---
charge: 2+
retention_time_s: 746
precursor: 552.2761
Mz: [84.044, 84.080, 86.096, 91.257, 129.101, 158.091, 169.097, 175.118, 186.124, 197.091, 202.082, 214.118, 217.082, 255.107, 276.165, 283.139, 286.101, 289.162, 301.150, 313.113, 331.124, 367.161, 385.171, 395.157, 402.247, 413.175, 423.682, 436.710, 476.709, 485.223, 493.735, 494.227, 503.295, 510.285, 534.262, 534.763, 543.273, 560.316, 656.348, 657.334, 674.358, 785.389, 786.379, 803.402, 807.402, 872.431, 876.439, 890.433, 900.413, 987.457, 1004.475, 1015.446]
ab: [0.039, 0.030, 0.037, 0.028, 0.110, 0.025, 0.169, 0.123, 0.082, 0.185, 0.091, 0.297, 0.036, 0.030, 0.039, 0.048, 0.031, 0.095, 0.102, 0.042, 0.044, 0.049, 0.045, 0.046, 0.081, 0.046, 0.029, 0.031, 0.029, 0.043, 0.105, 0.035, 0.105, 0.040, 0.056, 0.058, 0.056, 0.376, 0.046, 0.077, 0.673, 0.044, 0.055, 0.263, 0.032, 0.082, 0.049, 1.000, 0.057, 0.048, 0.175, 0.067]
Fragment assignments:
y8 890.433
y6 674.358
y5 560.316
b2 214.118
y7 803.402
b2-NH3 197.091
y9 1004.475
y1 175.118
y4 503.295
y9-H2O(2+) 493.735
b3 301.150
y2 289.162
internal-NS 202.082
a2 186.124
y3 402.247
y6-NH3 657.334
p-H2O(2+) 543.273
y7-NH3 786.379
y9-NH3 987.457
b3-H2O 283.139
y6-H2O 656.348
y7-H2O 785.389
internal-NSE 331.124
internal-NSE-H2O 313.113
imm(E-H2O) 84.044
imm(L/I) 86.096
internal-SE 217.082
y9-NH3(2+) 494.227
y8-H2O(2+) 436.710
y1-NH3 158.091
ID: VNSENGTINR
P(correct): 0.99
Modified residues: none
Calculated monoisotopic mass: 1102.5367 Da
Error: +0.9 ppm

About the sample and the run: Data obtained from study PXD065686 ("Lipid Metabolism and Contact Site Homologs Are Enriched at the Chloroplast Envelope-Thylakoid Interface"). This sample is of Lathyrus oleraceus origin. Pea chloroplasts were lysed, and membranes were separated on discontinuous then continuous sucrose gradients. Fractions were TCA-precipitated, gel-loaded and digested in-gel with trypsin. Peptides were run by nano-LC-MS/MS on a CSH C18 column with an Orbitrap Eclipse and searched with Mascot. Conditions of this sample: material: chloroplast membrane fraction; extract: sucrose gradient membrane fraction, in-gel tryptic digest. Cleaved with trypsin. Acquired on Orbitrap Eclipse.